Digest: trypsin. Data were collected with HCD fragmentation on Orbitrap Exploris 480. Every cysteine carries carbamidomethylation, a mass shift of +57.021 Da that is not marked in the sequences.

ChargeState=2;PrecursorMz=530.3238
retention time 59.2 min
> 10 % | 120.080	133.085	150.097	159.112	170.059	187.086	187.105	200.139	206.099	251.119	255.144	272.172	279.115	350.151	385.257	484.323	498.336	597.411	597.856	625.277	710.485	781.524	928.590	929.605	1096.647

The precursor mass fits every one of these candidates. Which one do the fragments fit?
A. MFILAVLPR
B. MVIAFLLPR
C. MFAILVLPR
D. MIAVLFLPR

C, that is, MFAILVLPR. Ion types: b and y; matched: 6 for A, 4 for B, 9 for C and 3 for D.

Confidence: near certain, 99%
Labelled peaks:
120.08	F immonium
251.12	a2+
255.14	y2-NH3+
272.17	y2+
279.12	b2+
350.15	b3+
385.26	y3+
484.32	y4+
597.41	y5+
710.49	y6+
781.52	y7+
928.59	y8+